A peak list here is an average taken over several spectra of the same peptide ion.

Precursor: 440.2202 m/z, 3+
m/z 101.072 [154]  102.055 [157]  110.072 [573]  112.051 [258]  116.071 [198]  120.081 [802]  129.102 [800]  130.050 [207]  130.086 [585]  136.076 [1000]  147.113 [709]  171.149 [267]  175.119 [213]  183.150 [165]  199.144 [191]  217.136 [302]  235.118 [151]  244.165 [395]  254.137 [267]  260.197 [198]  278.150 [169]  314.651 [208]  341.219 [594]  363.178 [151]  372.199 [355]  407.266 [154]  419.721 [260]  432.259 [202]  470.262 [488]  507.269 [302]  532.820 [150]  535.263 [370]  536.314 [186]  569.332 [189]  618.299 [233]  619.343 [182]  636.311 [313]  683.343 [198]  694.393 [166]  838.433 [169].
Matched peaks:
- 147.11: y1
- 260.20: y2
- 407.27: y3
- 536.31: y4
- 683.34: y5
- 372.20: b4
- 535.26: b5
- 636.31: b6
- 129.10: y1-H2O
- 130.09: y1-NH3
- 619.34: y5-CH4SO
- 618.30: b6-H2O
- 507.27: a5
- 102.06: E immonium
- 120.08: F immonium
- 136.08: Y immonium
Peptide call: GRASYTM(+15.99)EFLK
Probability correct: 99%
Elemental formula: C58H91N15O18S
Monoisotopic mass: 1317.6387 Da
Intensity explained: 52%
Source protein: Elongation factor G (fusA, P0A6M8)
Location: 676-686
Order taken from the database: G1-S4

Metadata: Sampled organism(s): Escherichia coli. Fragmentation used: HCD.